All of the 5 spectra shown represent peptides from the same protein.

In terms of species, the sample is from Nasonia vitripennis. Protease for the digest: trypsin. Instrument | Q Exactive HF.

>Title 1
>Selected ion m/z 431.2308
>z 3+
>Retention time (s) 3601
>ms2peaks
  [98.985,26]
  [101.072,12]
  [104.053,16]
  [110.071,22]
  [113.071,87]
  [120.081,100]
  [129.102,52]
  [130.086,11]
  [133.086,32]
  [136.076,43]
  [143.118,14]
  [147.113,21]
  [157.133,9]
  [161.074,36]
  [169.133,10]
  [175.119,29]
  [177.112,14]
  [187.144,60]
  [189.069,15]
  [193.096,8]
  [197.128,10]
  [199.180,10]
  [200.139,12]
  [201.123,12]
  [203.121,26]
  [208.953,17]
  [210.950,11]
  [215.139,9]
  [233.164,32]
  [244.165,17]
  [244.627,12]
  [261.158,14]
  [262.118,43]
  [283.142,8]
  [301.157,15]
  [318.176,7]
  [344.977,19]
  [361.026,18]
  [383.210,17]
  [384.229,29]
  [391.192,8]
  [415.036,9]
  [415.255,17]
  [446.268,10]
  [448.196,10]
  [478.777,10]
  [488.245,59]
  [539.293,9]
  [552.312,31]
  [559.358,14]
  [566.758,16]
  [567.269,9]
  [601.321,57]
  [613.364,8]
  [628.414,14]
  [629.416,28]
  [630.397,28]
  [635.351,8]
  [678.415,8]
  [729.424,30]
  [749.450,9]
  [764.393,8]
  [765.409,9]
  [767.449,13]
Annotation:
| m/z | ion |
|---|---|
| 104.053 | imm(M) |
| 120.081 | imm(F) |
| 161.074 | a2 |
| 175.119 | y1 |
| 189.069 | b2 |
| 244.627 | y4²⁺ |
| 391.192 | y3 |
| 478.777 | y8²⁺ |
| 488.245 | y4 |
| 552.312 | y9²⁺ |
| 601.321 | y5 |
| 729.424 | y6 |
Best match: GMFNIKLPSER - 0.99

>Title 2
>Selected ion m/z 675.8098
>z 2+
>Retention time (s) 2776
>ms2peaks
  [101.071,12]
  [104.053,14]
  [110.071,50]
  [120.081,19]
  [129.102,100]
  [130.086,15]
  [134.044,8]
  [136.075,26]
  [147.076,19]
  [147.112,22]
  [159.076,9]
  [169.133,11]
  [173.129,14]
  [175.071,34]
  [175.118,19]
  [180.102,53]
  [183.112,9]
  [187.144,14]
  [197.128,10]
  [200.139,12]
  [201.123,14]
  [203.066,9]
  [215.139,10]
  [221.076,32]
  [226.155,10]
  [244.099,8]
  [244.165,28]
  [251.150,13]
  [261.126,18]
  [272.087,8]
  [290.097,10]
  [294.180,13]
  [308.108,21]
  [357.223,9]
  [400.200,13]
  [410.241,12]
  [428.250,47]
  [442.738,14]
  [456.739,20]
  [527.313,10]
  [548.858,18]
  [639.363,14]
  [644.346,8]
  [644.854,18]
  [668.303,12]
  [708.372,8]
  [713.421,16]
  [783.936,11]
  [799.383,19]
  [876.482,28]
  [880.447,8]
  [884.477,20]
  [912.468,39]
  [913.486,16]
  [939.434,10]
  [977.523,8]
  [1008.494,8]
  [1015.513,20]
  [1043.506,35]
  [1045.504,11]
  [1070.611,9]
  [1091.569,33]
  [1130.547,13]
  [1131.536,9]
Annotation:
| m/z | ion |
|---|---|
| 101.071 | imm(Q) |
| 104.053 | imm(M) |
| 134.044 | y1 |
| 173.129 | a2 |
| 183.112 | b2-H2O |
| 201.123 | b2 |
| 203.066 | y2-H2O |
| 221.076 | y2 |
| 290.097 | y3-H2O |
| 308.108 | y3 |
| 357.223 | b3 |
| 400.200 | b7²⁺ |
| 456.739 | b8²⁺ |
| 799.383 | b7 |
| 884.477 | a8 |
| 912.468 | b8 |
| 1015.513 | a9 |
| 1043.506 | b9 |
| 1130.547 | b10 |
Best match: SLRGPQC[Carbamidomethyl]LMSSD - 0.99
Likely co-fragmented peptide: IM[Oxidation]NTYSVVPSPK (2+, m/z 676.35): y1 147.112, y2 244.165, b2 261.126, y4 428.250, y7 713.421, y8 876.482, y9 977.523, y10 1091.569

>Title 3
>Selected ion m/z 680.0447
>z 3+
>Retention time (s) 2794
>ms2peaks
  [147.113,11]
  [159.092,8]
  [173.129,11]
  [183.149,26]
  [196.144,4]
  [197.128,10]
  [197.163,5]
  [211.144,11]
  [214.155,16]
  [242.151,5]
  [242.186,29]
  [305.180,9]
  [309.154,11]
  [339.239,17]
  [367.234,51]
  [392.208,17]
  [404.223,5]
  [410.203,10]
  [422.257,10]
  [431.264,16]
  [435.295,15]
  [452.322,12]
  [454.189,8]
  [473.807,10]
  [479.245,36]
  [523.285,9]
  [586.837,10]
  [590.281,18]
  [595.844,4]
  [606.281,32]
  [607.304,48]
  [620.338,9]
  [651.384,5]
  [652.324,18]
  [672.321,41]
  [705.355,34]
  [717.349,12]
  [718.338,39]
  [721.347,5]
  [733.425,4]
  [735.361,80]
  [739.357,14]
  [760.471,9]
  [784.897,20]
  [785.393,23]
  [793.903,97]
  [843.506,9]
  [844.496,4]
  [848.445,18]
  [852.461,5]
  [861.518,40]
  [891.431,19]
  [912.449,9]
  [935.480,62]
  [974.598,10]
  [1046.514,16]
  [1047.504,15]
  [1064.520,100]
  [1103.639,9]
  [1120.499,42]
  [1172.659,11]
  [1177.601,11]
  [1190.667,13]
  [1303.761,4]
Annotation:
| m/z | ion |
|---|---|
| 147.113 | y1 |
| 183.149 | PI-CO internal |
| 211.144 | PI internal |
| 214.155 | IQ-CO internal |
| 242.151 | IQ internal |
| 242.186 | b2 |
| 305.180 | y3 |
| 309.154 | PPN internal |
| 339.239 | b3 |
| 410.203 | PPNT internal |
| 422.257 | b8-H2O²⁺ |
| 431.264 | b8²⁺ |
| 435.295 | b4-NH3 |
| 452.322 | b4 |
| 479.245 | y5 |
| 523.285 | PPNTI internal |
| 586.837 | b11-H2O²⁺ |
| 590.281 | y6-NH3 |
| 595.844 | b11²⁺ |
| 607.304 | y6 |
| 620.338 | PIPPNT internal |
| 717.349 | y7-H2O |
| 718.338 | y7-NH3 |
| 735.361 | y7 |
| 760.471 | b7 |
| 784.897 | y15-H2O²⁺ |
| 785.393 | y15-NH3²⁺ |
| 793.903 | y15²⁺ |
| 843.506 | b8-H2O |
| 844.496 | b8-NH3 |
| 848.445 | y8 |
| 861.518 | b8 |
| 935.480 | y9 |
| 974.598 | b9 |
| 1046.514 | y10-H2O |
| 1064.520 | y10 |
| 1103.639 | b10 |
| 1172.659 | b11-H2O |
| 1177.601 | y11 |
| 1190.667 | b11 |
| 1303.761 | b12 |
Best match: IKPIPPNTIESIQQSSSAK - 0.99

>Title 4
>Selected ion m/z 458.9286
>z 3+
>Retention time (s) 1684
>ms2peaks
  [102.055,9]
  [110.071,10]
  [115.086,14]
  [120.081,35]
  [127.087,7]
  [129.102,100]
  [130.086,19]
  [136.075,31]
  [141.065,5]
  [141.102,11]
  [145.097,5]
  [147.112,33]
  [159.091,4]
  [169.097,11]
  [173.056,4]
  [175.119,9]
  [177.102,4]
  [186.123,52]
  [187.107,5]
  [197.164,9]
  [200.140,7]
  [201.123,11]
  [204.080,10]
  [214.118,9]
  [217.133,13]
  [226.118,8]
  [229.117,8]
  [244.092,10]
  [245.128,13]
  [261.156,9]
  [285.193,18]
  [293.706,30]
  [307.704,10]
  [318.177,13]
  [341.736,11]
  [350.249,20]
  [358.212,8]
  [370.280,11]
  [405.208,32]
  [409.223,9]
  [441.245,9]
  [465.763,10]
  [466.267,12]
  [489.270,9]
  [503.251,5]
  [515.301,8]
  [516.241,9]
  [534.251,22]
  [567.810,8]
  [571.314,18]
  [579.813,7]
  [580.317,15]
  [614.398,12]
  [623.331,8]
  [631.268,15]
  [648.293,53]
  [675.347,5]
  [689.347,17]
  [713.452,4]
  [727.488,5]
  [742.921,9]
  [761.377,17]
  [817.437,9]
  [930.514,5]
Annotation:
| m/z | ion |
|---|---|
| 102.055 | imm(E) |
| 120.081 | imm(F) |
| 129.102 | b2²⁺ |
| 130.086 | y1-NH3 |
| 147.112 | y1 |
| 217.133 | PF-CO internal |
| 244.092 | NE internal |
| 245.128 | PF internal |
| 261.156 | y2 |
| 307.704 | b5²⁺ |
| 318.177 | y3 |
| 358.212 | IPF internal |
| 370.280 | b3 |
| 405.208 | y4 |
| 503.251 | y9²⁺ |
| 516.241 | y5-H2O |
| 534.251 | y5 |
| 614.398 | b5 |
| 631.268 | y6-NH3 |
| 648.293 | y6 |
| 727.488 | b6 |
| 761.377 | y7 |
Best match: KKIPFLNESGNK - 0.99

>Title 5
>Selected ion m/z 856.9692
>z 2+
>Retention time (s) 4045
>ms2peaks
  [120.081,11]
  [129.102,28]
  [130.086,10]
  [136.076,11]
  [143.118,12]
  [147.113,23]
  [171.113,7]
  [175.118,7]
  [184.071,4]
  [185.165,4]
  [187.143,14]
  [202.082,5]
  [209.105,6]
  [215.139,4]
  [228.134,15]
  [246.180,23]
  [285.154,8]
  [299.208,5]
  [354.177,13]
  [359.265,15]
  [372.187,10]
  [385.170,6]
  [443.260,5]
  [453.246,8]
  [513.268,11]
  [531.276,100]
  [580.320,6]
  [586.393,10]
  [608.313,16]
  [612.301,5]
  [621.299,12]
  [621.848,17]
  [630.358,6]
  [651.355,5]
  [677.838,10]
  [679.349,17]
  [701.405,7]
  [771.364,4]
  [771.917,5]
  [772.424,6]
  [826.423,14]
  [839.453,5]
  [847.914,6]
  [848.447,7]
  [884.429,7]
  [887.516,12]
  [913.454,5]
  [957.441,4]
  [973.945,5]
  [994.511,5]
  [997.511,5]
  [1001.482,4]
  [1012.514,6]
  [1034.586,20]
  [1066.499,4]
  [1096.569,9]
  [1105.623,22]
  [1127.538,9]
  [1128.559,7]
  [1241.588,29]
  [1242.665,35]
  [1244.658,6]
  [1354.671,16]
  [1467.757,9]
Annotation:
| m/z | ion |
|---|---|
| 120.081 | imm(F) |
| 129.102 | y1-H2O |
| 130.086 | y1-NH3 |
| 143.118 | a2 |
| 147.113 | y1 |
| 171.113 | b2 |
| 184.071 | NS-H2O internal |
| 202.082 | NS internal |
| 228.134 | IN internal |
| 246.180 | y2 |
| 285.154 | b3 |
| 354.177 | b4-H2O |
| 359.265 | y3 |
| 372.187 | b4 |
| 453.246 | b5-H2O |
| 580.320 | a6 |
| 586.393 | y5 |
| 608.313 | b6 |
| 612.301 | b12-H2O²⁺ |
| 621.299 | b12²⁺ |
| 621.848 | y11²⁺ |
| 651.355 | a7 |
| 677.838 | b13²⁺ |
| 679.349 | b7 |
| 771.917 | y14²⁺ |
| 772.424 | y14²⁺ 13C |
| 826.423 | b8 |
| 848.447 | precursor-NH3²⁺ |
| 887.516 | y8 |
| 913.454 | b9 |
| 994.511 | b10-H2O |
| 1012.514 | b10 |
| 1034.586 | y9 |
| 1105.623 | y10 |
| 1127.538 | b11 |
| 1241.588 | b12 |
| 1242.665 | y11 |
| 1354.671 | b13 |
| 1467.757 | b14 |
Best match: GINSVHAFSVDNILVK - 0.99

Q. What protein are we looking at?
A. UDP-N-acetylglucosamine diphosphorylase (100118725, A0A7M7G7M0).

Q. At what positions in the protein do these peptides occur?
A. IKPIPPNTIESIQQSSSAK (67-85), GMFNIKLPSER (122-132), GINSVHAFSVDNILVK (242-257), KKIPFLNESGNK (355-366), SLRGPQCLMSSD (464-475).

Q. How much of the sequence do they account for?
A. 70/475 residues (15%).